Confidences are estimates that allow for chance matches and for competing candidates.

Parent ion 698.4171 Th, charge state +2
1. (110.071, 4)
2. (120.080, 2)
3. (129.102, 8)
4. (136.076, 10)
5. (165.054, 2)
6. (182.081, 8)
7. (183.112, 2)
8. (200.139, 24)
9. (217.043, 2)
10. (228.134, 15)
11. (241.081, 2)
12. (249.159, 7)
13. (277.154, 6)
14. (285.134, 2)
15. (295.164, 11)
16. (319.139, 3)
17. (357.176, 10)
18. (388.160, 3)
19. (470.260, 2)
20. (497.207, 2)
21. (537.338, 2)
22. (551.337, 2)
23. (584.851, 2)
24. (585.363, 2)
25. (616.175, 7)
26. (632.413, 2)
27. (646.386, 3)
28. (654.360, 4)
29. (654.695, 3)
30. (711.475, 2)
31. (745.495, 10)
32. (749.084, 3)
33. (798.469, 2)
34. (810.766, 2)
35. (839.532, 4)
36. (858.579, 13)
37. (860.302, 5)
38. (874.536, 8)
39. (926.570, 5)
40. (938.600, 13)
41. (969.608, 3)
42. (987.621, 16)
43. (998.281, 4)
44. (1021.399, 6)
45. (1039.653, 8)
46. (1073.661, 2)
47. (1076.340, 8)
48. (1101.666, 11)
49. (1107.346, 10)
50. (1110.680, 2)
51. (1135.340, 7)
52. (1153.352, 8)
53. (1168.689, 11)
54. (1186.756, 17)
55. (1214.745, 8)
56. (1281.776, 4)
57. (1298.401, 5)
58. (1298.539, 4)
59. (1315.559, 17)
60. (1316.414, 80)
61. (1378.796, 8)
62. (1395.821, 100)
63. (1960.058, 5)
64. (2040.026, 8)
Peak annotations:
- 1395.82: prec
- 200.14: a2
- 1186.76: a10
- 228.13: b2
- 938.60: b8
- 295.16: y2
- 1101.67: b9
- 1168.69: y9
- 136.08: imm(Y)
- 357.18: b3
- 182.08: y1
- 1214.75: b10
- 1039.65: y8
- 277.15: y2-H2O
- 926.57: y7
- 839.53: b7
- 1281.78: y10
- 798.47: y6
- 470.26: b4
- 551.34: b9++
- 584.85: y9++
Proposed peptide: NLELKKLVYLY
Confidence: 99%
Mods: none
Chemical formula: C68H110N14O17
Share of listed intensity explained: 48%
Bonds covered: 9 of 10
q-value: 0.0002
Residues whose order the peaks leave open: K6-L7

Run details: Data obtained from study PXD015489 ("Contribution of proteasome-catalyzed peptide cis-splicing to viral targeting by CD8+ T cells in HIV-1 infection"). In terms of species, the sample is from Homo sapiens. The sample: strain: C8166; material: T cell line cells; treatment: uninfected; extract: HLA class I-bound peptides (W6/32 immunoprecipitation). Prep note: protease digestion skipped. Recorded on Orbitrap Fusion Lumos.